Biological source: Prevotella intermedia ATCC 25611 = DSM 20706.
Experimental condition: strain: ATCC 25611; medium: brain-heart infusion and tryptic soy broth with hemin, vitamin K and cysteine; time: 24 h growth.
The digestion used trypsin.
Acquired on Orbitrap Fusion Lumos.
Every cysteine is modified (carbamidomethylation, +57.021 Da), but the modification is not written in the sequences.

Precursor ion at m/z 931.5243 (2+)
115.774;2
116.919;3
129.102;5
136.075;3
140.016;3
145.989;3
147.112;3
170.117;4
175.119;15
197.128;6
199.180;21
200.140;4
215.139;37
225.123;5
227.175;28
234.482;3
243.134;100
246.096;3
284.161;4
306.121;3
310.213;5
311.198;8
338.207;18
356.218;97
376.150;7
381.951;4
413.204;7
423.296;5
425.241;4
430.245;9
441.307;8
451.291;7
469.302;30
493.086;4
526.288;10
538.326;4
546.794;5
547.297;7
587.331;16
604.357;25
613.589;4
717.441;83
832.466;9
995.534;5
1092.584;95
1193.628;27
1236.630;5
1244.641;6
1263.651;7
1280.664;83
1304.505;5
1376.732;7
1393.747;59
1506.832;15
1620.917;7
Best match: EILIISTPYDLPGFKR
Chance of being right: 0.99
Modified residues: none; Molecular formula: C88H140N20O24; Matched intensity: 86%; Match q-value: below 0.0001; Measured neutral mass: 1861.034 Da; Order taken from the database: E1-I2, P12-K15
Explained peaks:
* 243.13 = b2
* 356.22 = b3
* 1092.58 = y9
* 717.44 = y6
* 1280.66 = y11
* 1393.75 = y12
* 215.14 = a2
* 469.30 = b4
* 227.18 = internal-IL
* 1193.63 = y10
* 604.36 = y5
* 199.18 = internal-IL-CO
* 338.21 = b3-H2O
* 587.33 = y5-NH3
* 1506.83 = y13
* 175.12 = y1
* 430.25 = internal-PGFK
* 832.47 = y7
* 441.31 = a4
* 451.29 = b4-H2O
* 1376.73 = y12-NH3
* 547.30 = y9 2+ isotope
* 376.15 = internal-PYD
* 225.12 = b2-H2O
* 546.79 = y9 2+
* 995.53 = y8
* 136.08 = Y immonium